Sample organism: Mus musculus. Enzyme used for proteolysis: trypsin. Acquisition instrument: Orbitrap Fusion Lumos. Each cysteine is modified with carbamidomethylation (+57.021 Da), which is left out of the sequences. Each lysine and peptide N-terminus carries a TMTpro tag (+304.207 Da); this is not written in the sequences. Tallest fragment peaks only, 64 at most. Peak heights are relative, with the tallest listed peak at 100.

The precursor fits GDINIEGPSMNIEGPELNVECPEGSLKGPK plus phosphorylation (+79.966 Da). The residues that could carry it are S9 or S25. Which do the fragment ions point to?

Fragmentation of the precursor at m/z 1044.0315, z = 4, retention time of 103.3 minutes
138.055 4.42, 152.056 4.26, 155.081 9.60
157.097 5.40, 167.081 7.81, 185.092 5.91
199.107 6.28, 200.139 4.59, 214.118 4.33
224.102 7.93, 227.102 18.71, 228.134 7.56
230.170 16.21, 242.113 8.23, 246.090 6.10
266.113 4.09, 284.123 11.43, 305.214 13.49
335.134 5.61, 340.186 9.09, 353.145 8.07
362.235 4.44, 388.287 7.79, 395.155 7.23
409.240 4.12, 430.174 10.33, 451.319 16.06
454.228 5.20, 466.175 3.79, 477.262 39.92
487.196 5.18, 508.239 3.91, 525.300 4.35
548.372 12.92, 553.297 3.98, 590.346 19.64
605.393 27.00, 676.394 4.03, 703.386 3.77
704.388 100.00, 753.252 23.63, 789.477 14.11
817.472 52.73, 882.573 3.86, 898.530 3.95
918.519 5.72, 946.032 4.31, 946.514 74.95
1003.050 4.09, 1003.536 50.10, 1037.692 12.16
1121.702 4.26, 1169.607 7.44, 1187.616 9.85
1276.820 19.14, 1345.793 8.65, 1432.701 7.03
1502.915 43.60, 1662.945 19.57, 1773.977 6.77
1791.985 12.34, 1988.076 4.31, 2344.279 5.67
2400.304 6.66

Position of the modification: S25. Written out: GDINIEGPSMNIEGPELNVECPEGS(+79.97)LKGPK. It is S25, and not S9, that fits b9 at 1187.616 and b11 at 1432.701.

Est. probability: 0.99
Peaks accounted for:
| m/z | ion |
|---|---|
| 451.319 | y1 +K |
| 548.372 | y2 +P |
| 605.393 | y3 +G |
| 1037.692 | y4 +K |
| 362.235 | b1 +G |
| 477.262 | b2 +D |
| 590.346 | b3 +I |
| 704.388 | b4 +N |
| 817.472 | b5 +I |
| 946.514 | b6 +E |
| 1003.536 | b7 +G |
| 1187.616 | b9 +PS |
| 1432.701 | b11 +MN |
| 1276.820 | y7-H3PO4 |
| 1502.915 | y9-H3PO4 |
| 1662.945 | y10-H3PO4 |
| 1791.985 | y11-H3PO4 |
| 946.032 | y12-H3PO4(2+) |
| 1003.050 | y13-H3PO4(2+) |
| 2344.279 | y16-H3PO4 |
| 1169.607 | b9-H2O |
| 676.394 | a4 |
| 789.477 | a5 |
| 918.519 | a6 |
| 155.081 | int GP |
| 157.097 | int PS-CO |
| 167.081 | int PS-H2O |
| 185.092 | int PS |
| 199.107 | int PE-CO |
| 200.139 | int IN-CO |
| 214.118 | int NV |
| 224.102 | int GPS-H2O |
| 227.102 | int PE |
| 228.134 | int IN |
| 242.113 | int GPS |
| 246.090 | int MN |
| 266.113 | int EGP-H2O |
| 284.123 | int EGP |
| 340.186 | int PEL |
| 430.174 | int PSMN |
| 454.228 | int PELN |
| 553.297 | int PELNV |
| 305.214 | cleaved tag |